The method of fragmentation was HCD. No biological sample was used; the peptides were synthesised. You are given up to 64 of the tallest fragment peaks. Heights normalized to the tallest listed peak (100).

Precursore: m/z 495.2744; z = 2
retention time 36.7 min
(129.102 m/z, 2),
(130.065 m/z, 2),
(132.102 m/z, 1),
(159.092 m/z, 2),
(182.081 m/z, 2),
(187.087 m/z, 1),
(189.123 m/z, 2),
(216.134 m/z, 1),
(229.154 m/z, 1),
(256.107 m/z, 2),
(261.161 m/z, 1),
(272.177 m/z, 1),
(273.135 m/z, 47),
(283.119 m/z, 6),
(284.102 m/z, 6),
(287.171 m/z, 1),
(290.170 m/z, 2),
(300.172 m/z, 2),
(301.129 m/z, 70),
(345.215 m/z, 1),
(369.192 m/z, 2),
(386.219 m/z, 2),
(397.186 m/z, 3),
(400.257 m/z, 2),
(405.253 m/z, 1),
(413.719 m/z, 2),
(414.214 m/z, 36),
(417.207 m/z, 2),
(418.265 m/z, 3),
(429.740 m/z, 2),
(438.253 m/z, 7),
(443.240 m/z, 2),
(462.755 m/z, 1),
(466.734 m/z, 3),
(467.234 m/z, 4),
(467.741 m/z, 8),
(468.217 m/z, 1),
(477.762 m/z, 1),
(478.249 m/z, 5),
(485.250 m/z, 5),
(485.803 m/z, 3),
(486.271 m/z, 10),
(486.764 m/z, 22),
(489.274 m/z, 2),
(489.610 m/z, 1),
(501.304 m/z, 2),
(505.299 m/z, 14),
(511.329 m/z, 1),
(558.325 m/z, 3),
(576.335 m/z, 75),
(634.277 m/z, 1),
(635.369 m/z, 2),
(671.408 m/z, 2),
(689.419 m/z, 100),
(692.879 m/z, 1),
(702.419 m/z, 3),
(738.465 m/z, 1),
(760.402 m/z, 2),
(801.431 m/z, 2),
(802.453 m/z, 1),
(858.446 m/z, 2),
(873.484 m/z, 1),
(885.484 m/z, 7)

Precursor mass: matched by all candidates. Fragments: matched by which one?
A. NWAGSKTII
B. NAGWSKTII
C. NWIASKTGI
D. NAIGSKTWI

Candidate C. A count of matched b and y ions gives 6 for A, 3 for B, 14 for C and 3 for D.

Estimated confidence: confident
Interpreted peaks:
132.102,y1
159.092,imm W
189.123,y2
216.134,internal SK
272.177,internal WI-CO
273.135,a2
283.119,b2-H2O
284.102,b2-NH3
287.171,internal ASK
290.170,y3
300.172,internal WI
301.129,b2
345.215,y7++
386.219,a3
397.186,b3-NH3
400.257,y4-H2O
414.214,b3
418.265,y4
429.740,y8-NH3++
438.253,y8++
485.250,b4
486.271,precursor-H2O++
486.764,precursor-NH3++
505.299,y5
558.325,y6-H2O
576.335,y6
671.408,y7-H2O
689.419,y7
801.431,b7
858.446,b8